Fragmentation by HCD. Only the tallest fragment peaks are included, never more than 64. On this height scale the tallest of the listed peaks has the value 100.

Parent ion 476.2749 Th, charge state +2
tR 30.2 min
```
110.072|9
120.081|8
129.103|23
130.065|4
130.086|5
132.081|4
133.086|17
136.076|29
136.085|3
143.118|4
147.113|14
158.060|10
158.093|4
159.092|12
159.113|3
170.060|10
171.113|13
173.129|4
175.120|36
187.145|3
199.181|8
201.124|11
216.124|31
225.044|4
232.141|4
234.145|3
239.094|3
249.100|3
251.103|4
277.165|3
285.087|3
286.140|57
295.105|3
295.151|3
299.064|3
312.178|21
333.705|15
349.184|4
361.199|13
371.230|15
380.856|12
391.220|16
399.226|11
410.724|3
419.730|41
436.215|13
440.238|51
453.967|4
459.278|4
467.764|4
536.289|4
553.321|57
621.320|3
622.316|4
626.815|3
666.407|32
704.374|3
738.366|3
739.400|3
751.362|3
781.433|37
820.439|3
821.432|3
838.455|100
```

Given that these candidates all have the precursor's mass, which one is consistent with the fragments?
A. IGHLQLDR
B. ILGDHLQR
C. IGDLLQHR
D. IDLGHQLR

IGDLLQHR, candidate C. The number of matched b and y ions is 6 for A, 7 for B, 14 for C and 7 for D.

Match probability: 0.99
Annotation: {"838.455": "y7", "553.321": "y4", "286.140": "b3", "440.238": "y3", "419.730": "y7++", "781.433": "y6", "175.120": "y1", "666.407": "y5", "312.178": "y2", "391.220": "y6++", "333.705": "y5++", "371.230": "a4", "171.113": "b2", "399.226": "b4", "110.072": "imm. H", "143.118": "a2", "158.093": "y1-NH3", "467.764": "precursor-NH3++", "295.151": "y2-NH3", "277.165": "y4++", "820.439": "y7-H2O", "410.724": "y7-H2O++", "821.432": "y7-NH3"}